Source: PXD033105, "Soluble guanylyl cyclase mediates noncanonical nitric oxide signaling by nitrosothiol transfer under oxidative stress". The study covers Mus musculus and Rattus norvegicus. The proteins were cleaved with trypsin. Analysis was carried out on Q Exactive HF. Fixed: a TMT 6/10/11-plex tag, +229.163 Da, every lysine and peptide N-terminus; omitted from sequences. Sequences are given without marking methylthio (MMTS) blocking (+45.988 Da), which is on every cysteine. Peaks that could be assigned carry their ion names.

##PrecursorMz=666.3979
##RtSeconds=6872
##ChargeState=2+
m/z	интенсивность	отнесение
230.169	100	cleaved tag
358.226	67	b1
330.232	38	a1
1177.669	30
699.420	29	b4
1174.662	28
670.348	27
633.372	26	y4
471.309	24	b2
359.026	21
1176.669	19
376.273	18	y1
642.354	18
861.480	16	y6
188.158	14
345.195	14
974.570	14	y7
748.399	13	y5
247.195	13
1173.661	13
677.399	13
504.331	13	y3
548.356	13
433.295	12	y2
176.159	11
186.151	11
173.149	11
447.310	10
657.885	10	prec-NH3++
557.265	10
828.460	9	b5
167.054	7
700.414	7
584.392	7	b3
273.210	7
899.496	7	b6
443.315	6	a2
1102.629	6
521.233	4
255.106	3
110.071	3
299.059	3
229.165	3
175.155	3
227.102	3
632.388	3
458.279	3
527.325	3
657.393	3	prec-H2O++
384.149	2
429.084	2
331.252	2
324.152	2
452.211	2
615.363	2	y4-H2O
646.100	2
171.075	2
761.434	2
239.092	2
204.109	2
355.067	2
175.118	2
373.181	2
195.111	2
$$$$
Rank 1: QILDEAGK
Posterior probability: 0.99
Competing matches: nothing close
Error: -3.7 ppm
Matched intensity: 53%
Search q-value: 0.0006
Measured neutral mass: 1330.781 Da
Order not fixed by the main ion series: none